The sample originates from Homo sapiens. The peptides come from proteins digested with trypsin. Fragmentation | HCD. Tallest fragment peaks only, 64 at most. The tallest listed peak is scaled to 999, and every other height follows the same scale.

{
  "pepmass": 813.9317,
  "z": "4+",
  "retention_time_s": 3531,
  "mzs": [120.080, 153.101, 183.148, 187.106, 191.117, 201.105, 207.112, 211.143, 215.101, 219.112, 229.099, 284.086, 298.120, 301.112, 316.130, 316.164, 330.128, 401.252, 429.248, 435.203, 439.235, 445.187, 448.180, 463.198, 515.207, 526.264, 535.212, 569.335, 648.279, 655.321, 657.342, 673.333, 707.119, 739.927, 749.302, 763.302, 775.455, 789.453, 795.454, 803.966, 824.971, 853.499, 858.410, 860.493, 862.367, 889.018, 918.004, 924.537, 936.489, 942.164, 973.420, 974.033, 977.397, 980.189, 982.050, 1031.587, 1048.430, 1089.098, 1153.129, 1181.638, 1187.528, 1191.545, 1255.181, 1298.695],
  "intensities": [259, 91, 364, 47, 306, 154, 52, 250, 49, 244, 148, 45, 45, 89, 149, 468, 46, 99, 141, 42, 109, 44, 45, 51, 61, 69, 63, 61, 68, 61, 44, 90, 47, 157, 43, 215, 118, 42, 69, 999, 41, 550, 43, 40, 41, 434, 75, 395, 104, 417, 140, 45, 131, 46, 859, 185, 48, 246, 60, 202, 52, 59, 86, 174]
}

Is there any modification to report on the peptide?
Nope.

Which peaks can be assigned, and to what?
795.454 y6
775.455 y13 2+
803.966 y14 2+ +G
853.499 y15 2+ +V
569.335 y15 3+
889.018 y16 2+ +A
924.537 y17 2+ +A
982.050 y18 2+ +D
1031.587 y19 2+ +V
1089.098 y20 2+ +D
1153.129 y21 2+ +Q
1181.638 y22 2+ +G
1255.181 y23 2+ +F
1298.695 y24 2+ +S
942.164 y26 3+ +PM
219.112 b2 +AF
316.164 b3 +P
429.248 b4 +L
657.342 b6 +PM
1191.545 b11
191.117 a2
401.252 a4
183.148 int(PL-CO)
187.106 int(DV-CO)
201.105 int(PM-CO)
211.143 int(PL)
215.101 int(DV)
229.099 int(PM)
298.120 int(PMS-H2O)
301.112 int(GQD)
316.130 int(PMS)
330.128 int(DVD)
439.235 int(PLPM)
448.180 int(FGQD)
463.198 int(PMSF)
526.264 int(PLPMS)
648.279 int(PMSFGQ)
673.333 int(PLPMSF)
120.080 Imm-F

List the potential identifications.
AFPLPMSFGQDVDAAVGAALVMLRRHLNQK (0.99)

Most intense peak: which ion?
The peak at m/z 803.966 is assigned to y14 2+, which represents the last 14 residues (GAALVMLRRHLNQK), charge 2+.

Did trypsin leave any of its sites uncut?
The missed-cleavage count is 2, with no cut after R24 and R25.

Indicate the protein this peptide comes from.
Sedoheptulokinase (SHPK, Q9UHJ6), residues 447 to 476.

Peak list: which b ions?
b2, b3, b4, b6 and b11.